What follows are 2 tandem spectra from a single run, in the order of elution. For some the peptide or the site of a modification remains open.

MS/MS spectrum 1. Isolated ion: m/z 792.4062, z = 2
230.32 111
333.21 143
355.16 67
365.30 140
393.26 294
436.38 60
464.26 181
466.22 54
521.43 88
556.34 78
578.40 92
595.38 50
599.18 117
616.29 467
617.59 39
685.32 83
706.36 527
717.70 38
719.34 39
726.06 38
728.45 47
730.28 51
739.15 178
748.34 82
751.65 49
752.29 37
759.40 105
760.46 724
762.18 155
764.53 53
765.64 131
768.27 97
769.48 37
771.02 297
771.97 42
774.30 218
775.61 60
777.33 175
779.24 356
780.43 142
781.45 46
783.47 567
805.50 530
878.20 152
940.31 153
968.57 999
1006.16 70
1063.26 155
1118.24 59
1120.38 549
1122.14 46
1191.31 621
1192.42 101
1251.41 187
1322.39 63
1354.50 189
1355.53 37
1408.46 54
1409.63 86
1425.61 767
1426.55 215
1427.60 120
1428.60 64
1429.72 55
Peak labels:
y3+: 333.21
a1+: 365.30
b1+: 393.26
a2+: 436.38
b2+: 464.26
b3+: 521.43
b4+: 578.40
y6-NH3+: 599.18
y6+: 616.29
b5+: 706.36
y7-NH3+: 762.18
y7+: 779.24
y7+ isotope: 780.43
prec-H2O++: 783.47
b6+: 805.50
y8+: 878.20
b7+: 968.57
y10+: 1063.26
y11+: 1120.38
y12+: 1191.31
y12+ isotope: 1192.42
b10+: 1251.41
b12+: 1409.63
Interpretation: [+229.1629]-YAGGQVYPGEASR (confident)
Precursor error: +2.3 ppm; Explained intensity: 58%; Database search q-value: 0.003; Observed mass: 1582.798 Da; Order not shown by the fragments: P8-E10, A11-S12

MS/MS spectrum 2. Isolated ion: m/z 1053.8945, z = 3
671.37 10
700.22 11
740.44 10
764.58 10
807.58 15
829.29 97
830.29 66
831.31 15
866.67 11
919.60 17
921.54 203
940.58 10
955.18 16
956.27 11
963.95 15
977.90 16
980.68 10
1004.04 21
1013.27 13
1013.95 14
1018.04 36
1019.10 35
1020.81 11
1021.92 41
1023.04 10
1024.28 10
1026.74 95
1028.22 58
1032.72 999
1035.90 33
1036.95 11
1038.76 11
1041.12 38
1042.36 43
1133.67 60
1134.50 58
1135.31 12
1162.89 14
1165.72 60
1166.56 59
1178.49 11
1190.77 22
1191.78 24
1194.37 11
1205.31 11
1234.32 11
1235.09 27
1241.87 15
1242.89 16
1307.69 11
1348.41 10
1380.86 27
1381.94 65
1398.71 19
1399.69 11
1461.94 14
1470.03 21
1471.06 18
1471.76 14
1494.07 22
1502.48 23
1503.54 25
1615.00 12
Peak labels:
y7+: 829.29
y7+ isotope: 830.29
y9+: 1041.12
Interpretation: [+229.1629]-AVM[+15.9949]EQSGAWVQLSQK[+229.1629]PDGINLQER via the M+1 peak (tentative); alternatively [+229.1629]-AVM[+15.9949]EQSGAWVQLSQK[+229.1629]PDGIN[+0.9840]LQER (doubtful)
A deamidated peptide is hard to tell from a heavier isotope of the unmodified one.
Observed mass: 3158.662 Da (M+1 peak)

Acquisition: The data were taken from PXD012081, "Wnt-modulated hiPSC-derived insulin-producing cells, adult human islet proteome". Sample from Homo sapiens. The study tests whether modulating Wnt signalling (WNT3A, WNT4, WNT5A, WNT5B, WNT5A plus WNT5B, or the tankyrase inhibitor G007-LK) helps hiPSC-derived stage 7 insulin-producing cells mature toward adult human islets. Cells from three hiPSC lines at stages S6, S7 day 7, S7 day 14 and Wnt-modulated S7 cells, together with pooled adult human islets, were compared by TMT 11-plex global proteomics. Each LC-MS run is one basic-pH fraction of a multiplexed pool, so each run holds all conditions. Sample conditions: run type: fraction series; material: hiPSC-derived pancreatic endocrine cells and adult pancreatic islets (mixed in TMT pool); extract: basic pH reversed-phase peptide fraction. The protease used was trypsin. For these measurements the instrument was Orbitrap Fusion and fragmentation was done by CID. The fragment scans are low resolution (about ±0.5 m/z).